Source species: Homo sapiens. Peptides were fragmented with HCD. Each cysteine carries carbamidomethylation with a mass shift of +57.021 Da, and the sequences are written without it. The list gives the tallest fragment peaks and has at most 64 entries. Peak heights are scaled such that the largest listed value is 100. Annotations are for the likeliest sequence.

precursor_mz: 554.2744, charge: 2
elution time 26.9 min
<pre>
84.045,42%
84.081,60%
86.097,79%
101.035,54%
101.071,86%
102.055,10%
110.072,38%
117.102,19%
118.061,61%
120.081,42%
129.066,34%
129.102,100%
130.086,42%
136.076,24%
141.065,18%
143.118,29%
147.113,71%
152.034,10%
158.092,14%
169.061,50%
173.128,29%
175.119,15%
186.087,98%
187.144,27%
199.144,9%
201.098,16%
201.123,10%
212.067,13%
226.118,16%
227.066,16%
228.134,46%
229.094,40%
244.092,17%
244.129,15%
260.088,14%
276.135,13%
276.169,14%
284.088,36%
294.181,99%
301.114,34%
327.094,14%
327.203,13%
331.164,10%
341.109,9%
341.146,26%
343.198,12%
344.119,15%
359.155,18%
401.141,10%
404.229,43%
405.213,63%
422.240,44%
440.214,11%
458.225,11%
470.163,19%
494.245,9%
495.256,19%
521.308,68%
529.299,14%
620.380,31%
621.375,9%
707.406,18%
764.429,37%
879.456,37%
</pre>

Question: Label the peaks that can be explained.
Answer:
147.113	y1 +K
294.181	y2 +F
422.240	y3 +Q
521.308	y4 +V
620.380	y5 +V
707.406	y6 +S
764.429	y7 +G
879.456	y8 +D
101.035	b1 +[Carbamyl]-G
229.094	b2 +Q
344.119	b3 +D
401.141	b4 +G
129.102	y1-H2O
130.086	y1-NH3
276.169	y2-H2O
404.229	y3-H2O
405.213	y3-NH3
495.256	y9-H2O(2+)
212.067	b2-NH3
327.094	b3-NH3
470.163	b5-H2O
201.098	a2
226.118	int GSV-H2O
244.129	int GSV
260.088	int DGS
301.114	int QDG
327.203	int VVQ
343.198	int GSVV
359.155	int DGSV
84.045	Imm-Q-NH3
84.081	Imm-K-NH3
101.071	Imm-Q
120.081	Imm-F

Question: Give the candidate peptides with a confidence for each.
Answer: [Carbamyl]-GQDGSVVQFK
Estimated probability: 0.99
Alternatives: n/a

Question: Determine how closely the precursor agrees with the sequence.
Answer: theoretical_mz=554.2751; error=-1.3 ppm.

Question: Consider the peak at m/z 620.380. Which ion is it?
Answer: m/z 620.380: y5, the last 5 residues (VVQFK), charge 1+.

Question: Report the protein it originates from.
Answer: Small ubiquitin-related modifier 3 (SUMO3, P55854), residues 23 to 32 (other genes whose proteins hold it: 2).

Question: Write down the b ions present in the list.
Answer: b1, b2, b3 and b4.